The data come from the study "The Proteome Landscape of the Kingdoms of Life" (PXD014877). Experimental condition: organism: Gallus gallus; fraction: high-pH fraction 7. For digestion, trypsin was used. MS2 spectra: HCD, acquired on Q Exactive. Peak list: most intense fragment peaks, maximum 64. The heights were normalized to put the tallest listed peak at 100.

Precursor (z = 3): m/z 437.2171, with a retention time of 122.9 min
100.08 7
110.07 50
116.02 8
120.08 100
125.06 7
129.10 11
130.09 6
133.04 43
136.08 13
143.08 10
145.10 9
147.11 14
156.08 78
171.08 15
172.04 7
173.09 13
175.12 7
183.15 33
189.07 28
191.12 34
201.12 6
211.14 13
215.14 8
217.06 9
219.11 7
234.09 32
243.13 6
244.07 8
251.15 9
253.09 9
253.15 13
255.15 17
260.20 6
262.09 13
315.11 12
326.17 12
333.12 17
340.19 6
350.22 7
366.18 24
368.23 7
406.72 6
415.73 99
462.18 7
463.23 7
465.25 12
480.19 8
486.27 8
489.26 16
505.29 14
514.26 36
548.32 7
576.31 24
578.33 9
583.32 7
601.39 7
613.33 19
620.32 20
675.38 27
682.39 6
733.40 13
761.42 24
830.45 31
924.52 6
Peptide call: C[+57.0215]TAFPLDHLVH
Posterior probability: 0.99
Lower-ranked matches: -
Mods: carbamidomethylation on C1
Calculated monoisotopic mass: 1308.6285 Da
Explained intensity: 74%
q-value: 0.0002
From protein: Germinal-center associated nuclear protein (MCM3AP, A0A8V0YEE2)
Location: 716-726
Taxon: Gallus gallus
Observed mass: 1308.629 Da
Labelled peaks:
| m/z | ion |
|---|---|
| 120.08 | immonium F |
| 415.73 | y7^2+ |
| 156.08 | y1 |
| 110.07 | immonium H |
| 133.04 | a1 |
| 191.12 | internal-AF-CO |
| 183.15 | internal-PL-CO |
| 234.09 | a2 |
| 830.45 | y7 |
| 675.38 | internal-PLDHLV |
| 576.31 | internal-PLDHL |
| 366.18 | internal-LDH |
| 620.32 | y5 |
| 255.15 | y2 |
| 333.12 | b3 |
| 489.26 | y8^2+ |
| 505.29 | y4 |
| 733.40 | y6 |
| 262.09 | b2 |
| 211.14 | internal-PL |
| 173.09 | internal-TA |
| 253.15 | y4^2+ |
| 315.11 | b3-H2O |
| 326.17 | internal-PLD |
| 465.25 | internal-DHLV |
| 251.15 | internal-HL |
| 145.10 | internal-TA-CO |
| 253.09 | internal-DH |
| 244.07 | b2-H2O |
| 480.19 | b4 |
| 368.23 | y3 |
| 462.18 | b4-H2O |
| 463.23 | internal-PLDH |
| 219.11 | internal-AF |
| 350.22 | y3-H2O |
| 406.72 | y7-H2O^2+ |